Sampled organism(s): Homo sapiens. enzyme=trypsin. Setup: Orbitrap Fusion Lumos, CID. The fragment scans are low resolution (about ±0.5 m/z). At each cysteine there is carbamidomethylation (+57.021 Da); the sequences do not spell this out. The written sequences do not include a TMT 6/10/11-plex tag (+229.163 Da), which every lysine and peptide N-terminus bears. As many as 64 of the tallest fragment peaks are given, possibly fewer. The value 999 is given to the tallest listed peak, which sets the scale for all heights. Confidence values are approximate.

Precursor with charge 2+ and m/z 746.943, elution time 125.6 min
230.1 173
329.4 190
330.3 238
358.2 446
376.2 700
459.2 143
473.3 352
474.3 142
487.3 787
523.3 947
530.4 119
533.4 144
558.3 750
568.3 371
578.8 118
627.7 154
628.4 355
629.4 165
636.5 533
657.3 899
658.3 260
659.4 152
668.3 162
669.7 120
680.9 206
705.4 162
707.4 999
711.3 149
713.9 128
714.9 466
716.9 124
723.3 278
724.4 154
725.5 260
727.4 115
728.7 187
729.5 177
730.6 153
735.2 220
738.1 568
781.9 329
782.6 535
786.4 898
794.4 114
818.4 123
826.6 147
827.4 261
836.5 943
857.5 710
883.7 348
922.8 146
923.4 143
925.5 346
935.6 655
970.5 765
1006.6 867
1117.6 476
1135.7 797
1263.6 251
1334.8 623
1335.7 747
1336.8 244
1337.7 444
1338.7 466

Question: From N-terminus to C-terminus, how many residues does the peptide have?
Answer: Number of residues: 9.

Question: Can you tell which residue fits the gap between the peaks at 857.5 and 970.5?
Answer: Gap of 113.0 observed, consistent with residue mass 113.1 for leucine or isoleucine (L/I).

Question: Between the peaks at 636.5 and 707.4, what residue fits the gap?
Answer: It works out to 70.9, which fits alanine (A) (residue mass 71.0).

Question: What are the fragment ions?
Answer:
  376.2 y_1
  523.3 y_2
  636.5 y_3
  707.4 y_4
  836.5 y_5
  935.6 y_6
  1006.6 y_7
  1135.7 y_8
  568.3 y_8++
  358.2 b_1
  487.3 b_2
  558.3 b_3
  657.3 b_4
  786.4 b_5
  857.5 b_6
  970.5 b_7
  1117.6 b_8
  818.4 y_5-H2O
  330.3 a_1
  459.2 a_2
  530.4 a_3
  738.1 precursor-H2O++
  658.3 b_4 13C

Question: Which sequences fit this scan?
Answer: QEAVEALFK - confident